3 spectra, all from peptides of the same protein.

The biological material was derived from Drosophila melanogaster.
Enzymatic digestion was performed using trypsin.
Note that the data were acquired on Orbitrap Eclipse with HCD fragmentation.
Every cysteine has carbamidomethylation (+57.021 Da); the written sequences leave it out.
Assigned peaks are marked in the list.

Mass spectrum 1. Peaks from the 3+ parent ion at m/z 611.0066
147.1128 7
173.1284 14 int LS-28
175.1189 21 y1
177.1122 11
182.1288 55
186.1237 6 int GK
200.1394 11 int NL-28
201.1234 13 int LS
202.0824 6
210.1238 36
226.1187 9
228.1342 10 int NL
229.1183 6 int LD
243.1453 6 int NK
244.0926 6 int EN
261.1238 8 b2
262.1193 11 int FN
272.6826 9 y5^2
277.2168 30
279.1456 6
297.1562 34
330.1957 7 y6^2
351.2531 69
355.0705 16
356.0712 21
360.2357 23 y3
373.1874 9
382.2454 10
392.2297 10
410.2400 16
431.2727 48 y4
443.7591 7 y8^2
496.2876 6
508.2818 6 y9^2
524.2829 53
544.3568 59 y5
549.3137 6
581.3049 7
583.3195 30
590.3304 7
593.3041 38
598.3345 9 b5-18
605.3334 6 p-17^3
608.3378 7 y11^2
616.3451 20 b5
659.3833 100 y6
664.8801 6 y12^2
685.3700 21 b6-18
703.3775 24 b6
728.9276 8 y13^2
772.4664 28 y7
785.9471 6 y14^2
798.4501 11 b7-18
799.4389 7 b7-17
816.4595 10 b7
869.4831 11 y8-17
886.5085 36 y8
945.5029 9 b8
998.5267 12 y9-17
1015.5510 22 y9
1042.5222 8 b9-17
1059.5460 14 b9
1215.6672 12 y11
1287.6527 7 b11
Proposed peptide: (ac)-AFNKLSIENLDLAGKR
Certainty: near certain, 99%

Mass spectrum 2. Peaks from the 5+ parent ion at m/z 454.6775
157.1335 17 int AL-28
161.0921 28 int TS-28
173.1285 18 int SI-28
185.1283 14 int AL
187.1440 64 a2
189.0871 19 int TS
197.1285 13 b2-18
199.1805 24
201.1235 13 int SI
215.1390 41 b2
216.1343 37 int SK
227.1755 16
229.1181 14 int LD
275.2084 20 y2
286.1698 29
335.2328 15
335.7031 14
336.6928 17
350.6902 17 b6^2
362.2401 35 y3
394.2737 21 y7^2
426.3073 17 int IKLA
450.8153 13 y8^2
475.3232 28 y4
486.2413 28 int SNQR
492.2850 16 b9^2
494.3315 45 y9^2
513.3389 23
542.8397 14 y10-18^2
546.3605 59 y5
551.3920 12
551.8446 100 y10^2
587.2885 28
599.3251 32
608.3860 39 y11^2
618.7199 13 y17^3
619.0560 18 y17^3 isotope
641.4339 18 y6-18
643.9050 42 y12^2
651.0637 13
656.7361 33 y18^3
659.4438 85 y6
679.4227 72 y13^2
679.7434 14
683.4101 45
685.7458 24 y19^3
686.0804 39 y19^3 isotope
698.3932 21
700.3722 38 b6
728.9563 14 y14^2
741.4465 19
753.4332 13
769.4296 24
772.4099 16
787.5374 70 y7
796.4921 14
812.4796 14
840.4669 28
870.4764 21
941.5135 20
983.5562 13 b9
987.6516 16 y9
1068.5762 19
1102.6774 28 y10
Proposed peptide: ITSNQRIVAALDSIKLALSKK
Certainty: near certain, 99%

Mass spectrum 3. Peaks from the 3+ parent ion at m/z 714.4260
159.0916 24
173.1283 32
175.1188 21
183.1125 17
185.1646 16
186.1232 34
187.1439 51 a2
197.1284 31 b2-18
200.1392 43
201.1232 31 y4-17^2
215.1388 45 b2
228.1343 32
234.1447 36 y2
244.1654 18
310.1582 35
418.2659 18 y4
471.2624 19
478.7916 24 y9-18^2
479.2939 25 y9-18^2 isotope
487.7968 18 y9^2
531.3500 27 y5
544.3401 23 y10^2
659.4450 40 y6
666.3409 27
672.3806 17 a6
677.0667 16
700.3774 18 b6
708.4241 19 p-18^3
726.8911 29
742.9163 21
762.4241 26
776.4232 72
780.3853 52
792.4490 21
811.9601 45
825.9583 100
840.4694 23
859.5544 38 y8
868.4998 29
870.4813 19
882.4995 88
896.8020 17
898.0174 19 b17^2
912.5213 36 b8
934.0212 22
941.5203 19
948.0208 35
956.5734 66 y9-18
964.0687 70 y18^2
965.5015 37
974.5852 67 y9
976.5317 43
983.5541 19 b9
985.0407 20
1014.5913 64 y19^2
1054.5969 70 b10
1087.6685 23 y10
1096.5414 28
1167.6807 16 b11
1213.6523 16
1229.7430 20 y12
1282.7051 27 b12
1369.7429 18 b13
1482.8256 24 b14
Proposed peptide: ITSNQRIVAALDSIKLALSK
Certainty: near certain, 99%

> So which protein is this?
Phosphoglycerate kinase (Pgk, Q01604).

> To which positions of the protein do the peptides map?
AFNKLSIENLDLAGKR (2-17), ITSNQRIVAALDSIKLALSK (33-52), ITSNQRIVAALDSIKLALSKK (33-53).

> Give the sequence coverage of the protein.
Out of 415 residues, 37; that is 9%.